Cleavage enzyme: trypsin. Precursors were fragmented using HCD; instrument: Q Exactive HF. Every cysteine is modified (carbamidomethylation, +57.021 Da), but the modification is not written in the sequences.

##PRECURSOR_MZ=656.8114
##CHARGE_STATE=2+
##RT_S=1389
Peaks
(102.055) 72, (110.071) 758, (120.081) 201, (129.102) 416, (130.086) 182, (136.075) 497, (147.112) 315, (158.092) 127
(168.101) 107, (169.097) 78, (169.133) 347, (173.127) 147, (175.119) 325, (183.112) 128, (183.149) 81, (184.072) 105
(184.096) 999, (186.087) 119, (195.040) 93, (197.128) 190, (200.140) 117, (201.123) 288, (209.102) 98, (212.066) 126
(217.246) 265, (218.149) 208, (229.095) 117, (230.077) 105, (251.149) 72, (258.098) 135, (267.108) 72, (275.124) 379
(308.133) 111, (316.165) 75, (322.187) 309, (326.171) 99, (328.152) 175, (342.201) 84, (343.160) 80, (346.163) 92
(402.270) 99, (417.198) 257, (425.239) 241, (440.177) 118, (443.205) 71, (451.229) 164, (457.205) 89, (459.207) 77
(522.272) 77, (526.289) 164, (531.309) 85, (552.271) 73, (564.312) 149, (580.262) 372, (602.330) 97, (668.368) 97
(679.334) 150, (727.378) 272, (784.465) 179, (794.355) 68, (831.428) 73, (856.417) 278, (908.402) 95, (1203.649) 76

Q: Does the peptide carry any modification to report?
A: Yes, modified as follows: succinylation on K3.

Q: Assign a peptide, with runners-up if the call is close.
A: NNK(succ)EYLEFR 99%

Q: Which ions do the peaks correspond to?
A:
175.119  y1 +R
322.187  y2 +F
451.229  y3 +E
564.312  y4 +L
727.378  y5 +Y
856.417  y6 +E
229.095  b2 +NN
457.205  b3 +K(succ)
158.092  y1-NH3
212.066  b2-NH3
440.177  b3-NH3
102.055  imm. E
120.081  imm. F
136.075  imm. Y

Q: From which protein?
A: Protein NipSnap homolog 1 (Nipsnap1, O55125), residues 144 to 152.